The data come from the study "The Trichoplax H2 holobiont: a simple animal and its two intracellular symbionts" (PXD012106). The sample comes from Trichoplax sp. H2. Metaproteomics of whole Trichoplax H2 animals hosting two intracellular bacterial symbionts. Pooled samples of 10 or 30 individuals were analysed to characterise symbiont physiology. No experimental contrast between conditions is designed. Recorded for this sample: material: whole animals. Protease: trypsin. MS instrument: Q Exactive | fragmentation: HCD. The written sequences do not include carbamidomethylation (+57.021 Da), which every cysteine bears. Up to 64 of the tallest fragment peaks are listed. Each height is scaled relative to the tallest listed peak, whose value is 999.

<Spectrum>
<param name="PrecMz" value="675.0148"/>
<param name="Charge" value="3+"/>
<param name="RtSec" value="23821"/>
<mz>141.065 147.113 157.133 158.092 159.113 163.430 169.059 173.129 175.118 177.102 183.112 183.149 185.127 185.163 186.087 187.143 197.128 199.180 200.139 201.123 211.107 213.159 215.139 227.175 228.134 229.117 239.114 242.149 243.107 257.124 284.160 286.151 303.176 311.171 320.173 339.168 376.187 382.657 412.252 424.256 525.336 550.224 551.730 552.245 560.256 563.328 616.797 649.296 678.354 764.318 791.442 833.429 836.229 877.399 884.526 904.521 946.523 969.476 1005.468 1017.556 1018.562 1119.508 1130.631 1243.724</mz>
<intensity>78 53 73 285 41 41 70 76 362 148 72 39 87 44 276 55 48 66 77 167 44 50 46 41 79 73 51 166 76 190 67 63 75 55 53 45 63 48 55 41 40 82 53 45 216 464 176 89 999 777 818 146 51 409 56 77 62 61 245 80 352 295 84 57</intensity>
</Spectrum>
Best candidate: YRDDVDLQNLIDFIQR
Match probability: 99%
Elemental formula: C89H139N25O29
Monoisotopic mass: 2022.0171 Da
Mass error: +2.7 ppm
Matched intensity: 72%
Protein match: Tetraspanin (TRIADDRAFT_64199, B3S624)
Location: 106-121
Measured neutral mass: 2022.023 Da
Ions assigned:
y1	175.12
y2	303.18
y4	563.33
y5	678.35
y6	791.44
y7	904.52
y8	1018.56
b2	320.17
b4	550.22
b5	649.30
b6	764.32
b6^2	382.66
b7	877.40
b8	1005.47
b9	1119.51
b9^2	560.26
b10^2	616.80
y1-17	158.09
y2-17	286.15
internal-LI-28	199.18
internal-NL-28	200.14
internal-DL-28	201.12
internal-LI	227.18
internal-NL	228.13
internal-DL	229.12
internal-LQ	242.15
internal-QN	243.11
internal-IDF	376.19